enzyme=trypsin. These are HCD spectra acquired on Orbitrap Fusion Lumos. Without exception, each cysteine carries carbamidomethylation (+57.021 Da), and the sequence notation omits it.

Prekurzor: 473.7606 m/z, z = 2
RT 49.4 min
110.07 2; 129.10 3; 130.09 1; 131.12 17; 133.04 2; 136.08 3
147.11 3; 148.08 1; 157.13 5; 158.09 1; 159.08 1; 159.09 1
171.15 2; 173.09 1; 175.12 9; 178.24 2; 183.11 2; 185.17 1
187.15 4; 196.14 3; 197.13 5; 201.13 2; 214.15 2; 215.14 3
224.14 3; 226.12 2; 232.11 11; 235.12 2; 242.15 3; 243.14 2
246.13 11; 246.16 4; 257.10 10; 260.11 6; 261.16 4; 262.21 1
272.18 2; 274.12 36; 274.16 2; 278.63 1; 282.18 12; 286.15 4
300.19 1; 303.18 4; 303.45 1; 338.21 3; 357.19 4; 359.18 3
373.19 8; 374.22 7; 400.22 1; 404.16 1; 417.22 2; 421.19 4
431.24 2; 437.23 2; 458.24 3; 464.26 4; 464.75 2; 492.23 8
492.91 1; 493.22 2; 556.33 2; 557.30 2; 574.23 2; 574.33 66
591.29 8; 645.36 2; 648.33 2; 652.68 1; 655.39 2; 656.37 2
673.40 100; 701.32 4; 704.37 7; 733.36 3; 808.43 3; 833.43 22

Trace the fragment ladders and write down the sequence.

Precursor m/z 473.7606, charge 2+, neutral mass 945.507 Da.

We read the y series from the C-terminus, starting from water plus a proton (19.018):
y1 175.12: +156.10 = R
y2 246.16: +71.04 = A
y3 303.18: +57.02 = G
y4 374.22: +71.04 = A
y6 574.33: +200.11 = perhaps L/I + S, or T + V (order unknown)
y7 673.40: +99.07 = V
y8 833.43: +160.03 = C(+57.02)
Last y ion to MH+: 113.08 = L/I

b series, N-terminal residue first, counted from a proton (1.007):
b2 274.12: +273.11 = perhaps C(+57.02) + L/I, or S + W (order unknown)
b3 373.19: +99.07 = V

What the steps support is LCV[gap 200.11]AGAR; they leave the rest open. Leu and Ile weigh the same, so both are written L.

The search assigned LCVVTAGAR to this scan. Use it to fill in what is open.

200.11 Da is VT, whose residues add up to 200.116.
Total: 945.507 Da calculated, 945.507 Da from the precursor.

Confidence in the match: 99%
Peak assignments: 133.04: immonium C(cam), 158.09: y1-NH3, 173.09: internal TA, 175.12: y1, 183.11: internal VT-H2O, 201.13: internal VT, 232.11: internal CV-CO, 246.13: a2, 246.16: y2, 260.11: internal CV, 274.12: b2, 282.18: internal VVT-H2O, 286.15: y3-NH3, 300.19: internal VVT, 303.18: y3, 357.19: y4-NH3, 359.18: internal CVV, 373.19: b3, 374.22: y4, 417.22: y8^2, 458.24: y5-NH3, 464.75: prec-H2O^2, 556.33: y6-H2O, 557.30: y6-NH3, 574.33: y6, 655.39: y7-H2O, 656.37: y7-NH3, 673.40: y7, 833.43: y8